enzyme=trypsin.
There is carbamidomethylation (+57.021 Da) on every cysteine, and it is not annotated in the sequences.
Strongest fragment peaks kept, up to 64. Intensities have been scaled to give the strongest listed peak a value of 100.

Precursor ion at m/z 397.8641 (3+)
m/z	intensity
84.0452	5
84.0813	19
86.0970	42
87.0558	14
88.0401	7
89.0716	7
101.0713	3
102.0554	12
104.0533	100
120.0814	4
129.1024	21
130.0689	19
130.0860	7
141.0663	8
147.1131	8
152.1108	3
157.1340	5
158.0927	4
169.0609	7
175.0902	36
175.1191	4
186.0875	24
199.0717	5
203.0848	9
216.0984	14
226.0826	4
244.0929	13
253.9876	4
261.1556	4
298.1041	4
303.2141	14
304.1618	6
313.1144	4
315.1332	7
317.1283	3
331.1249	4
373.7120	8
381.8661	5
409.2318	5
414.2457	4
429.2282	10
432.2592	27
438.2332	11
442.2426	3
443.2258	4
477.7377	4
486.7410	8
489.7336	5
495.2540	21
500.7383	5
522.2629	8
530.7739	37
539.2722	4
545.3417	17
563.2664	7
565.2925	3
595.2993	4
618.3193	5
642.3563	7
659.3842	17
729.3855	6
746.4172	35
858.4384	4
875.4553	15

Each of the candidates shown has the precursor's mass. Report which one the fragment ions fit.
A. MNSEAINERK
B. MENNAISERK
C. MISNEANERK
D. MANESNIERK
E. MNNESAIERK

Answer: D (MANESNIERK). Matched b and y ions: 6 for A, 6 for B, 5 for C, 14 for D and 6 for E.

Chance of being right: 99%
Annotation: 84.05 imm E-H2O | 84.08 imm K-NH3 | 86.10 imm L/I | 87.06 imm N | 102.06 imm E | 104.05 imm M | 129.10 y1-H2O | 130.09 y1-NH3 | 147.11 y1 | 152.11 y2^2 | 158.09 internal-AN-CO | 175.09 a2 | 186.09 internal-AN | 203.08 b2 | 216.10 internal-NE-CO | 226.08 internal-NE-H2O | 244.09 internal-NE | 303.21 y2 | 313.11 internal-NES-H2O | 315.13 internal-ANE | 317.13 b3 | 331.12 internal-NES | 373.71 y6^2 | 414.25 y3-H2O | 429.23 y7-H2O^2 | 432.26 y3 | 438.23 y7^2 | 486.74 y8-NH3^2 | 495.25 y8^2 | 522.26 y9-NH3^2 | 530.77 y9^2 | 545.34 y4 | 642.36 y5-NH3 | 659.38 y5 | 729.39 y6-NH3 | 746.42 y6 | 858.44 y7-NH3 | 875.46 y7